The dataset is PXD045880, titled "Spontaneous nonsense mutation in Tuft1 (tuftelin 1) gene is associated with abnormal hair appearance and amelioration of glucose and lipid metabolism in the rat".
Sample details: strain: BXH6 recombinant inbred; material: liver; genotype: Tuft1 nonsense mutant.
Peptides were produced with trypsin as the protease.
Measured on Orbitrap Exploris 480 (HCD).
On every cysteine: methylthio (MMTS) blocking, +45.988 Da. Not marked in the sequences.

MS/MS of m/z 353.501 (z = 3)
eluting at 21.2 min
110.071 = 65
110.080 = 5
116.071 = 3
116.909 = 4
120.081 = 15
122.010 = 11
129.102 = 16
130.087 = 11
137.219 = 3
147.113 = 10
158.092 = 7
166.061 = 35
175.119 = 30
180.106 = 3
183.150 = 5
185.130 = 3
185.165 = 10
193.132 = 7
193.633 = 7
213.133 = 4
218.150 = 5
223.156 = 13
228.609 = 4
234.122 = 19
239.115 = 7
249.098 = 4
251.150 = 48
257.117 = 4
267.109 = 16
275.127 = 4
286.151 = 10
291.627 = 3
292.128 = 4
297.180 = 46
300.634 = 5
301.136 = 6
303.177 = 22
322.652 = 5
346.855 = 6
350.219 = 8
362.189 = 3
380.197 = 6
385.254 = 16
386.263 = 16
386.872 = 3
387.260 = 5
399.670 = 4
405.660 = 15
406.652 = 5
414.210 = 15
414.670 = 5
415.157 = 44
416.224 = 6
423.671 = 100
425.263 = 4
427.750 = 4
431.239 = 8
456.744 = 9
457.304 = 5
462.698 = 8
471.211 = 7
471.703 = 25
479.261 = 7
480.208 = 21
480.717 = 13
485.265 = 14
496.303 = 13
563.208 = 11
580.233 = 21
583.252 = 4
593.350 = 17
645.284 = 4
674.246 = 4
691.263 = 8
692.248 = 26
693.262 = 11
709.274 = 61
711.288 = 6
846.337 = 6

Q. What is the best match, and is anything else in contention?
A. VIHECQQR (99%)

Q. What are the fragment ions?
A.
110.071,H immonium
158.092,y1-NH3
175.119,y1
185.165,a2
223.156,int IH-CO
239.115,int HE-CO
249.098,int HE-H2O
251.150,int IH
267.109,int HE
286.151,y2-NH3
303.177,y2
350.219,b3
414.210,y3-NH3
414.670,y6-H2O^2
415.157,y6-NH3^2
423.671,y6^2
431.239,y3
471.211,y7-H2O^2
471.703,y7-NH3^2
479.261,b4
480.208,y7^2
563.208,y4-NH3
580.233,y4
691.263,y5-H2O
692.248,y5-NH3
709.274,y5
846.337,y6

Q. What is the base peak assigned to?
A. That peak, m/z 423.671, is y6^2: the last 6 residues (HECQQR), charge 2+.